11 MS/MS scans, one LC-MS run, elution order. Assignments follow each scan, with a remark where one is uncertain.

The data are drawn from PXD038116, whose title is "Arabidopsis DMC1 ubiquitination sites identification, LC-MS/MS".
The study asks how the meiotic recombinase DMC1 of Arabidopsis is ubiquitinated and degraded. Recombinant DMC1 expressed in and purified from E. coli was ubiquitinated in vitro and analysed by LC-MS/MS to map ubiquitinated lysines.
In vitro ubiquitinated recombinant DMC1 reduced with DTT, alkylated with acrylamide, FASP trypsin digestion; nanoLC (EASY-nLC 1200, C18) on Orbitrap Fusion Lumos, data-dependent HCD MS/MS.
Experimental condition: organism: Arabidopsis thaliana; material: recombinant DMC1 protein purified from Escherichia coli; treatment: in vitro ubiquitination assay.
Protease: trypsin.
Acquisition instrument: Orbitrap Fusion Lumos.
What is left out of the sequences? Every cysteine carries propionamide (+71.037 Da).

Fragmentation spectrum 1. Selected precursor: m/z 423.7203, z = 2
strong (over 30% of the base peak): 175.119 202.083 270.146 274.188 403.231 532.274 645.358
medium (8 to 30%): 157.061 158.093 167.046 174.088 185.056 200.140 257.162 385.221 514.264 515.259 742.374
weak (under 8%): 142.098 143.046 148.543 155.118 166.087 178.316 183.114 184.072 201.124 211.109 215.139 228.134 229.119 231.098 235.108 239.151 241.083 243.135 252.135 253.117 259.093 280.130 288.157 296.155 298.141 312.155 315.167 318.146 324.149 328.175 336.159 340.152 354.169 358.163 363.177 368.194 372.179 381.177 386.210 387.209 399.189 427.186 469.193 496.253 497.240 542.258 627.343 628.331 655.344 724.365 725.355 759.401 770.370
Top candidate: SNIEEVR
Certainty: high, 95%
Error: +2.1 ppm | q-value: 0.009
Peak labels: y_1 175.119 | y_2 274.188 | y_3 403.231 | y_4 532.274 | y_5 645.358 | y_6 759.401 | b_2 202.083 | b_3 315.167 | y_1-NH3 158.093 | y_2-NH3 257.162 | y_3-H2O 385.221 | y_4-H2O 514.264 | y_5-H2O 627.343 | y_5-NH3 628.331 | y_6-NH3 742.374 | b_2-H2O 184.072 | b_2-NH3 185.056 | b_3-NH3 298.141 | b_4-NH3 427.186 | a_2 174.088 | int. NI-CO 200.140 | int. EV-CO 201.124 | int. EV-H2O 211.109 | int. IE-CO 215.139 | int. NI 228.134 | int. EV 229.119 | int. EE-CO 231.098 | int. EE-H2O 241.083 | int. IE 243.135 | int. EE 259.093 | int. EEV-H2O 340.152 | int. IEE-H2O 354.169 | int. EEV 358.163 | int. IEE 372.179

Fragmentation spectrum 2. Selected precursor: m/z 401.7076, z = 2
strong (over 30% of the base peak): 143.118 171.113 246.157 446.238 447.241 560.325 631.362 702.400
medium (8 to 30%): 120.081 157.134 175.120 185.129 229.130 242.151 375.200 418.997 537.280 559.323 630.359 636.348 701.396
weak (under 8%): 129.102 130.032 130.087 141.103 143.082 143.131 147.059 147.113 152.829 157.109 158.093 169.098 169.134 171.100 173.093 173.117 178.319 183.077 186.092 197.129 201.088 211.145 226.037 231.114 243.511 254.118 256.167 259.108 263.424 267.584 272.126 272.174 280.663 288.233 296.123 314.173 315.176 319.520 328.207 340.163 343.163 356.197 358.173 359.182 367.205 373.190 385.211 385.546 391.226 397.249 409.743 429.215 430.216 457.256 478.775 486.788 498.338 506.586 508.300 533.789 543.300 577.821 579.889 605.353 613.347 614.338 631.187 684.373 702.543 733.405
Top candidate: AVADAEAR
Certainty: moderate, 80%
Peak labels: y_1 175.120 | y_2 246.157 | y_3 375.200 | y_4 446.238 | b_2 171.113 | b_3 242.151 | y_1-H2O 157.109 | y_1-NH3 158.093 | y_2-NH3 229.130 | y_3-NH3 358.173 | y_4-NH3 429.215 | a_2 143.118 | int. AEA 272.126

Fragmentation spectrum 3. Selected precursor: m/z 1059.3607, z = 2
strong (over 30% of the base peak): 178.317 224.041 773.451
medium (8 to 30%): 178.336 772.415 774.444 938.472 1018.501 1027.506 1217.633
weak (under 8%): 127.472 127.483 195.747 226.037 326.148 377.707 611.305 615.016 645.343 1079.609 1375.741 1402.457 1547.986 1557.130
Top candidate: unknown

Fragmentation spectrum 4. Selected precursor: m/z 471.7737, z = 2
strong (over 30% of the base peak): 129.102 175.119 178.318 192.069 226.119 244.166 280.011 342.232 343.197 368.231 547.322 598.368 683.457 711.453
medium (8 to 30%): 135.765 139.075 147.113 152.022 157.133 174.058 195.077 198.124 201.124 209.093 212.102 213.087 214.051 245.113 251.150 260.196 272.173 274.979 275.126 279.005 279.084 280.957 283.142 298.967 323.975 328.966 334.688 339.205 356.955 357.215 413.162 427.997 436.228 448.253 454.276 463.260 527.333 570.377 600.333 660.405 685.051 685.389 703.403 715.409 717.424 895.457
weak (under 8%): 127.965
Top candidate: no confident match

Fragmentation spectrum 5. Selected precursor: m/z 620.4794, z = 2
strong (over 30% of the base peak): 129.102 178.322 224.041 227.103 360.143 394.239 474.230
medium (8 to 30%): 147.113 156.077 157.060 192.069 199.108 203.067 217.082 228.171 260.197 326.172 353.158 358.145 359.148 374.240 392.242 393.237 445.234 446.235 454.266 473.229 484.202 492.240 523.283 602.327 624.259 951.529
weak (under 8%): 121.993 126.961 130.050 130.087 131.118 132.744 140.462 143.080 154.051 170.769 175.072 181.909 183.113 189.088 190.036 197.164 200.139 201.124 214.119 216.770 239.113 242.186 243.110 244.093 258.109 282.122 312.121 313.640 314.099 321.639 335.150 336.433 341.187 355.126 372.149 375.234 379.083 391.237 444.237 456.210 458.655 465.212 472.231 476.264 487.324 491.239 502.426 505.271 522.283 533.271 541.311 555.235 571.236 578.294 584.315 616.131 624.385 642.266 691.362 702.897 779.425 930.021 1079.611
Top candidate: not identified

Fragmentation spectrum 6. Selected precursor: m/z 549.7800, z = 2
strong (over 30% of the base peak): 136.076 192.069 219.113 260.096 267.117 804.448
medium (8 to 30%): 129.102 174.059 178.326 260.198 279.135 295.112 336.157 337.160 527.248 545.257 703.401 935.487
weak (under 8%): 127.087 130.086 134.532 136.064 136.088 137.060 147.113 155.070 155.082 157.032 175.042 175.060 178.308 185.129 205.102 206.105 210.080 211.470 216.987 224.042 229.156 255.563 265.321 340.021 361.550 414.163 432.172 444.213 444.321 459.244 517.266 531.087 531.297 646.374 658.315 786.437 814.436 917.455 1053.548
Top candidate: YMTSINELK
Certainty: high, 90%
Error: +2.5 ppm | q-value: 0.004
Peak labels: y_1 147.113 | y_2 260.198 | y_6 703.401 | y_7 804.448 | y_8 935.487 | b_2 295.112 | y_1-H2O 129.102 | y_1-NH3 130.086 | y_7-H2O 786.437 | y_8-H2O^2 459.244 | a_2 267.117 | int. SINE 444.213 | immonium Y 136.076

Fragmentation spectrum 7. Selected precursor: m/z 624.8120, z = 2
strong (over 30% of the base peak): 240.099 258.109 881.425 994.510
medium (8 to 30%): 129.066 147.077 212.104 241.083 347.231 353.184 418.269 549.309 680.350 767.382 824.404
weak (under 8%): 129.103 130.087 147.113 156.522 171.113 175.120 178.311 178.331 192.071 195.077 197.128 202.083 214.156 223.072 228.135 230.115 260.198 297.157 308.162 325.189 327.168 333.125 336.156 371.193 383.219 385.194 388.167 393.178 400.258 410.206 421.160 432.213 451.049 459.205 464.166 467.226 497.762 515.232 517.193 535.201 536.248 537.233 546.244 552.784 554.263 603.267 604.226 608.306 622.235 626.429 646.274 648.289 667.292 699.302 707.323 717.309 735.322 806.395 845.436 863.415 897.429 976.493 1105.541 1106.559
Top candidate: unidentified

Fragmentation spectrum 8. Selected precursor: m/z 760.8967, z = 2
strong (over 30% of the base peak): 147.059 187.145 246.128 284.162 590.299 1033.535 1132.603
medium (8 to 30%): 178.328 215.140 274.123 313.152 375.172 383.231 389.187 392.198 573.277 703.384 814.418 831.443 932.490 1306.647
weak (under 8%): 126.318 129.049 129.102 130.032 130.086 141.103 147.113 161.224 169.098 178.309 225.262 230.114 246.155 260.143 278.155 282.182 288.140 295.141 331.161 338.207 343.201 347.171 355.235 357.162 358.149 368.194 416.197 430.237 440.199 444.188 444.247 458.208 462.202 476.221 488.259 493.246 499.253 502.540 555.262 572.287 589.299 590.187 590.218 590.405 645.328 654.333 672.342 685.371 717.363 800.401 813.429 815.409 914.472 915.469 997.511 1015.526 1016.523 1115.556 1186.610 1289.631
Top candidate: unassigned

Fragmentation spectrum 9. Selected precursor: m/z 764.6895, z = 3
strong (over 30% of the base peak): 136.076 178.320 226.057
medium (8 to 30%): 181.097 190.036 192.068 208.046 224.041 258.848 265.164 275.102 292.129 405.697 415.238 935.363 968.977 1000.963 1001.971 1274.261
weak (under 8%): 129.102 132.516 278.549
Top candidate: unassigned

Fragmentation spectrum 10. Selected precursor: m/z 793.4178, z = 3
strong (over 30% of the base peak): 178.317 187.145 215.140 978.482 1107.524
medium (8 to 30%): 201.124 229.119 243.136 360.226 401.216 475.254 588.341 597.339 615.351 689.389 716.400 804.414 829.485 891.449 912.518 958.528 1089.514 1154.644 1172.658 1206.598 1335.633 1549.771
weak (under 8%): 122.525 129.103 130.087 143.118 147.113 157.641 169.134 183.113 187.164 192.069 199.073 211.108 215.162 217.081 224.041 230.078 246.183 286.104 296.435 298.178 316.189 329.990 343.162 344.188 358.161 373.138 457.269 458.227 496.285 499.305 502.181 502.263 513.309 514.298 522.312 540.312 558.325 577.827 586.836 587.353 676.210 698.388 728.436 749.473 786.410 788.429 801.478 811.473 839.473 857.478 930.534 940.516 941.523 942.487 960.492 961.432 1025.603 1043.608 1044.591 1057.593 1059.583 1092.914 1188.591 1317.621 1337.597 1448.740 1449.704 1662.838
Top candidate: not identified

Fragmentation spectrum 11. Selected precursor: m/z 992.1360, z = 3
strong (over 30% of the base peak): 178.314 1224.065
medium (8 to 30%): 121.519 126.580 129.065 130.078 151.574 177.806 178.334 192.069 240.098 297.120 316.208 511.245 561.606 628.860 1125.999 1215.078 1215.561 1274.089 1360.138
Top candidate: none found